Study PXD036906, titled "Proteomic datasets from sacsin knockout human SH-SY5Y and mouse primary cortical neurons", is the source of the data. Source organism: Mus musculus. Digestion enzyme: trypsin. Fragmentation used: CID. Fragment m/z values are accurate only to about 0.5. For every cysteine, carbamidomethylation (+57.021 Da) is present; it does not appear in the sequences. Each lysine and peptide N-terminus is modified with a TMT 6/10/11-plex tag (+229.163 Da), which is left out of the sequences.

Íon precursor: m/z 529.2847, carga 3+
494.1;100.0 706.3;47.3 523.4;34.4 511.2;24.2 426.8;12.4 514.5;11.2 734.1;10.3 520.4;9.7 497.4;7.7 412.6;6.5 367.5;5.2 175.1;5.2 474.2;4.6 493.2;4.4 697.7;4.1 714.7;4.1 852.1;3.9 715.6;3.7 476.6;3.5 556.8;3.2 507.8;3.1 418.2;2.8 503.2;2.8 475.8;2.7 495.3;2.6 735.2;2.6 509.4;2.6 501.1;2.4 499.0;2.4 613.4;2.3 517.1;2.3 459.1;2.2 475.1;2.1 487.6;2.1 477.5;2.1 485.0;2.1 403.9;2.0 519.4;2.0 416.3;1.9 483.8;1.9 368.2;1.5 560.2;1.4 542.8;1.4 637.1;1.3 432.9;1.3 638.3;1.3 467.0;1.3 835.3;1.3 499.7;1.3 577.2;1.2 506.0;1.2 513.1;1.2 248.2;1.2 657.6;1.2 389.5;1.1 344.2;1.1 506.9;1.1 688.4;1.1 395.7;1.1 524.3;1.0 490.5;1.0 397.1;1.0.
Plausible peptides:
* RQNSHPYLADR [near certain]
PTMs: only the fixed ones | Chemical formula: C65[13C]4H109N22[15N]O20 | Calculated mass: 1584.8324 Da | Bonds covered: 5 of 10 | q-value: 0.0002 | From protein: RNA-binding protein 7 (Rbm7, Q9CQT2) | Protein positions: 200-210 | Species: Mus musculus | Measured neutral mass: 1584.832 Da | Order taken from the database: R1-Q2, N3-H5, P6-Y7, A9-D10
Identified fragments:
y1	175.1
y4	474.2
y6	734.1
y6++	367.5
b2	514.5
b5++	426.8
b7++	556.8
b8++	613.4
b10++	706.3
precursor-H2O+++	523.4
y6 isotope	735.2